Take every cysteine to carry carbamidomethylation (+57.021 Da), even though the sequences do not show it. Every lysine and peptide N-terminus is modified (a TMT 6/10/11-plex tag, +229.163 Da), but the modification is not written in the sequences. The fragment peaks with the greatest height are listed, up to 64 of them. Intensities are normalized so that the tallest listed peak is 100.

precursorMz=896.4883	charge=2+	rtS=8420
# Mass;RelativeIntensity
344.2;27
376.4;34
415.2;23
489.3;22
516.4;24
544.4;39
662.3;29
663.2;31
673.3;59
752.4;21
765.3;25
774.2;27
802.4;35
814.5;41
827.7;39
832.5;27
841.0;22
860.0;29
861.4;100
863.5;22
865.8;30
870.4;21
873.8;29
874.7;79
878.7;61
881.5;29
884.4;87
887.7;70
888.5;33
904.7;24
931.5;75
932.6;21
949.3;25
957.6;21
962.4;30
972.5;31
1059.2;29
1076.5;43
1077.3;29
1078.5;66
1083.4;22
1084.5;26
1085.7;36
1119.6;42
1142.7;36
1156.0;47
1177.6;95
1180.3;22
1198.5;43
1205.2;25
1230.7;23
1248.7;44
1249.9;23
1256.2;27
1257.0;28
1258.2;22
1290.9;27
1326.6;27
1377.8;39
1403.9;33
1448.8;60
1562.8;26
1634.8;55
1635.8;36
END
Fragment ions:
mz,ion
344.2,b1
415.2,b2
516.4,a3
544.4,b3
673.3,b4
802.4,b5
861.4,y7
887.7,precursor-H2O++
931.5,b6
932.6,b6 isotope
1078.5,b7
1119.6,y9
1177.6,b8
1230.7,y10-H2O
1248.7,y10
1249.9,y10 isotope
1377.8,y11
1448.8,y12
Likeliest peptide: NAEEEEFVLLTLR
Estimated probability: 99%
Elemental formula: C77[13C]4H131N18[15N]O26
Theoretical neutral mass: 1790.9617 Da
Precursor mass error: +0.2 ppm
Share of listed intensity explained: 36%
Source protein: Interleukin-1 receptor accessory protein (IL1RAP, Q9NPH3)
Order not shown by the fragments: L9-R13

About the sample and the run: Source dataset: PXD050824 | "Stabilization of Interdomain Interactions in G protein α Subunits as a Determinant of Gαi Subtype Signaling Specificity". The material is from Homo sapiens. The digestion used trypsin. Fragmentation was carried out by CID, with Orbitrap Fusion as the instrument. The fragment scans are low resolution (about ±0.5 m/z).